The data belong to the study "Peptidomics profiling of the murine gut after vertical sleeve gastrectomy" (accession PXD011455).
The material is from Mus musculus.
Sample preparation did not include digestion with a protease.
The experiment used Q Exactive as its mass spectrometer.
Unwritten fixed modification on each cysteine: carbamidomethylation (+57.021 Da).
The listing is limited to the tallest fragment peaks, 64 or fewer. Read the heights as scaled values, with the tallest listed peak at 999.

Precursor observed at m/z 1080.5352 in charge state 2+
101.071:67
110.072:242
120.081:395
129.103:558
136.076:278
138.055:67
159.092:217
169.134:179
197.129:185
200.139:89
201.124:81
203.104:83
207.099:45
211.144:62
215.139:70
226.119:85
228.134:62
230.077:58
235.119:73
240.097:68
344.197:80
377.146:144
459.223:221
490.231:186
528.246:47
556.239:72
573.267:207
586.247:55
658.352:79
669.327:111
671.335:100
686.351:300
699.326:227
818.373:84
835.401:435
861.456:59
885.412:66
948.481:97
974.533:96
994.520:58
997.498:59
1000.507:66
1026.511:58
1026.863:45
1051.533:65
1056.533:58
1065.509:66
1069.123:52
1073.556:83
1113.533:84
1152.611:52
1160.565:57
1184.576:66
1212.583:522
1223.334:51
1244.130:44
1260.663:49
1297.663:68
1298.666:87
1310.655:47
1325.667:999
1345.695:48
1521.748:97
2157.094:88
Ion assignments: [(110.072, "imm. H"), (120.081, "imm. F"), (136.076, "imm. Y"), (169.134, "PV-CO internal"), (197.129, "PV internal"), (200.139, "NL-CO internal"), (201.124, "IS internal"), (211.144, "LP internal"), (228.134, "NL internal"), (230.077, "DN internal"), (235.119, "PH internal"), (344.197, "PVF internal"), (377.146, "FDN internal"), (459.223, "PVFD internal"), (490.231, "FDNL internal"), (573.267, "PVFDN internal"), (586.247, "b5"), (671.335, "a6"), (686.351, "PVFDNL internal"), (699.326, "b6"), (818.373, "y7-NH3"), (835.401, "y7"), (885.412, "b8"), (948.481, "y8"), (997.498, "b18-NH3(2+)"), (1113.533, "b10"), (1212.583, "b11"), (1297.663, "a12"), (1298.666, "a12+i"), (1325.667, "b12")]
Match: MGYPHISVNNVLPVFDNLM (confidence 0.90)
Formula: C98H150N24O27S2 | Explained intensity: 67% | Observed mass: 2159.056 Da